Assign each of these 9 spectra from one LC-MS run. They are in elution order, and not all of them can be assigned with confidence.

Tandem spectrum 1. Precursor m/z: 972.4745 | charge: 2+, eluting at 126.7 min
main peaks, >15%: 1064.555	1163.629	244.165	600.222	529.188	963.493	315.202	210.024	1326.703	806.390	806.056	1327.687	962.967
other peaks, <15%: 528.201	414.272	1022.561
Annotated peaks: 244.165: y(2), 315.202: y(3), 414.272: y(4), 1064.555: y(10), 1163.629: y(11), 1326.703: y(12), 528.201: b(5)-H2O, 529.188: b(5)-NH3, 600.222: b(6)-NH3, 962.967: prec-H2O^2
Putative peptide: QSTNDAYVTADYTVVAPK selected as M+1 (highly likely, 90%)
Modifications: none
Calculated mass: 1941.9320 Da
Share of listed intensity explained: 73%
Protein match: Multidrug efflux MFS membrane fusion protein (PP_1272, Q88NE0)
Organism: Pseudomonas putida

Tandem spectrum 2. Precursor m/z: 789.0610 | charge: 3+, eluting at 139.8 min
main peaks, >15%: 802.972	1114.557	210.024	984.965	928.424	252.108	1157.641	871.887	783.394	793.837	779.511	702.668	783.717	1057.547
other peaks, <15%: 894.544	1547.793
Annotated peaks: 779.511: y(7), 894.544: y(8), 1057.547: y(18)^2, 1114.557: y(19)^2, 252.108: b(2), 793.837: b(13)^2, 871.887: b(15)^2, 928.424: b(16)^2, 984.965: b(17)^2
Putative peptide: HNEEYERVEGLDN[Deamidated]GVILHLK (highly likely, 90%)
Modifications: deamidation on N13
Calculated mass: 2364.1710 Da
Share of listed intensity explained: 54%
Protein match: Soluble pyridine nucleotide transhydrogenase (sthA, Q88KY8)
Organism: Pseudomonas putida

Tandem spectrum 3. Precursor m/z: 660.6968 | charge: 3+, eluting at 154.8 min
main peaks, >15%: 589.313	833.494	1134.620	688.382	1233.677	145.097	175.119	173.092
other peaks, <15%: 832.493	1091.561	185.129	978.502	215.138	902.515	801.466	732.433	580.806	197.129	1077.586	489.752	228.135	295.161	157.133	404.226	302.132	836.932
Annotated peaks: 175.119: y(1), 589.313: y(5), 295.161: y(5)^2, 688.382: y(6), 801.466: y(7), 902.515: y(8), 978.502: b(9), 489.752: b(9)^2, 580.806: b(11)-H2O^2, 215.138: a(2), 197.129: VP internal, 228.135: QV internal
Putative peptide: LEQAHTGLQVTLVPMVSR selected as M+1 (highly likely, 90%)
Modifications: none
Calculated mass: 1978.0670 Da
Share of listed intensity explained: 55%
Protein match: Porphobilinogen deaminase (hemC, Q88RE5)
Organism: Pseudomonas putida

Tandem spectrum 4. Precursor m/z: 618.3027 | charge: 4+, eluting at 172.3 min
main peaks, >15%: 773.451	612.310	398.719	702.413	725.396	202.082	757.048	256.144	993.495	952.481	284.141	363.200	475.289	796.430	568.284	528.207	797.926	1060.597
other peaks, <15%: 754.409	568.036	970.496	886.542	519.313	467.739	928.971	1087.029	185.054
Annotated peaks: 519.313: y(5), 754.409: y(14)^2, 797.926: y(15)^2, 928.971: y(17)^2, 993.495: y(18)^2, 757.048: y(20)^3, 568.036: y(20)^4, 202.082: b(2), 185.054: b(2)-NH3, 528.207: PWED internal, 568.284: y(20)^4 13C
Putative peptide: SNPWEDFSGQFN[Deamidated]KGDKITGTIK (about even, 55%) / SNPWEDFSGQ[Deamidated]FNKGDKITGTIK (less likely, 30%)
Localization is not certain.
Protein match: 30S ribosomal protein S1 (rpsA, Q88M03)
Organism: Pseudomonas putida

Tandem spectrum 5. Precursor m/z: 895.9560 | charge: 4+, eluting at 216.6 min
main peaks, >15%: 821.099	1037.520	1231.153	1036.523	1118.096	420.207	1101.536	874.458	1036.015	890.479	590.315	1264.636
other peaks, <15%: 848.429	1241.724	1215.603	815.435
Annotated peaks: 420.207: y(4), 590.315: y(6), 874.458: y(9), 1037.520: y(10), 1264.636: y(12), 1036.015: b(21)^2, 1101.536: b(22)^2, 1036.523: b(21)^2 13C
Putative peptide: TDKPIVVVGSMRPGTAMSADGMLNLYNAVAVASDK selected as M+2 (about even, 60%)

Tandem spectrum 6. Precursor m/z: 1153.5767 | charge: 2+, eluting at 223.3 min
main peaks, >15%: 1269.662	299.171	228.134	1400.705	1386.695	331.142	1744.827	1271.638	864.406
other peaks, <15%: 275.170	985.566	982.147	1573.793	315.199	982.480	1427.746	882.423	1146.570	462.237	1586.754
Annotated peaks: 275.170: y(3), 1269.662: y(11), 1400.705: y(12), 1586.754: y(14), 1744.827: y(16), 228.134: b(2), 299.171: b(3), 462.237: b(4), 864.406: y(16)-NH3^2
Putative peptide: VQAYVSAADMPPC[Carbamidomethyl]DWLLIGAK selected as M+1 (highly likely, 90%)
Modifications: carbamidomethylation on C13
Calculated mass: 2304.1283 Da
Share of listed intensity explained: 63%
Protein match: 2-dehydropantoate 2-reductase (PP_2325, Q88KG5)
Organism: Pseudomonas putida

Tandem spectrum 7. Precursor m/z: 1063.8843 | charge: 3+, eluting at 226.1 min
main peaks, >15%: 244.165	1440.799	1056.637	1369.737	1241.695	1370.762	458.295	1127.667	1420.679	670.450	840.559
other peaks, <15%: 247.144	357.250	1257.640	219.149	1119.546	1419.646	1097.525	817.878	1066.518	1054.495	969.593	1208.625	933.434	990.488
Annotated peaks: 244.165: y(2), 357.250: y(3), 458.295: y(4), 670.450: y(6), 840.559: y(8), 969.593: y(9), 1056.637: y(10), 1127.667: y(11), 1241.695: y(12), 1440.799: y(14), 933.434: b(9), 990.488: b(10), 1419.646: b(14), 817.878: b(16)^2, 1066.518: b(21)^2
Putative peptide: AKFM[Oxidation]GPEGVGNDSISQIAQNASEGLLVTLPK selected as M+2 (highly likely, 90%)
Modifications: oxidation on M4
Calculated mass: 3186.6231 Da
Share of listed intensity explained: 71%
Protein match: Branched-chain amino acids ABC transporter-periplasmic leucine binding subunit (livK, Q88NR4)
Organism: Pseudomonas putida

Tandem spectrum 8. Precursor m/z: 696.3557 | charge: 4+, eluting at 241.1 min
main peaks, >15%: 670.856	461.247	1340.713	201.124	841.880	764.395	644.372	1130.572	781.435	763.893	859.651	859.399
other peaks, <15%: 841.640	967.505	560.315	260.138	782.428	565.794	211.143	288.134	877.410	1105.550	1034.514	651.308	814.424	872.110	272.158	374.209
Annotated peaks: 644.372: y(7), 781.435: y(8), 967.505: y(9), 1130.572: y(10), 565.794: y(10)^2, 1340.713: y(12), 670.856: y(12)^2, 763.893: y(13)^2, 814.424: y(14)^2, 201.124: b(2), 272.158: b(3), 651.308: b(6)-H2O, 764.395: b(7)-H2O, 211.143: PI internal, 260.138: TW-CO internal, 288.134: TW internal, 374.209: PIY internal
Putative peptide: TVAFSYIGSDITWPIYWHGALGQAK selected as M+1 (highly likely, 90%)
Modifications: none
Calculated mass: 2780.3962 Da
Share of listed intensity explained: 68%
Protein match: Enoyl-[acyl-carrier-protein] reductase [NADH] (fabV, Q88E33)
Organism: Pseudomonas putida

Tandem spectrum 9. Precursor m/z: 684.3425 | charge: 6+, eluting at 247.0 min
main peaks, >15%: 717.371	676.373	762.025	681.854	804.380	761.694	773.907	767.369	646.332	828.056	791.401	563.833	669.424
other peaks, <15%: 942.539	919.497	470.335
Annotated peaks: 676.373: y(6), 791.401: y(7), 919.497: y(8), 646.332: y(12)^2, 681.854: y(13)^2, 717.371: y(14)^2, 773.907: y(15)^2, 761.694: b(19)^3, 804.380: b(20)^3, 828.056: b(21)^3, 762.025: b(19)^3 13C
Putative peptide: LDHEQSEDRFAELSHILFDQAALAAGDSLKDPAAYVR selected as M+2 (highly likely, 85%)
Modifications: none
Calculated mass: 4098.0083 Da
Share of listed intensity explained: 87%
Protein match: Chaperone protein HtpG (htpG, Q88FB9)
Organism: Pseudomonas putida

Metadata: Taxonomy: Pseudomonas putida KT2440. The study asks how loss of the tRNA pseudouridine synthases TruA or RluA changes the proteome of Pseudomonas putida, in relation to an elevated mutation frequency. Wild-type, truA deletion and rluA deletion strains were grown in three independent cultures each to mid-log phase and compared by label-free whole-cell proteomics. Conditions of this sample: strain: PaW85 (KT2440 isogenic); material: whole cells; genotype: rluA deletion; medium: M9 glucose + casamino acids; time: mid-log phase. Digest: trypsin. The instrument used was LTQ Orbitrap XL.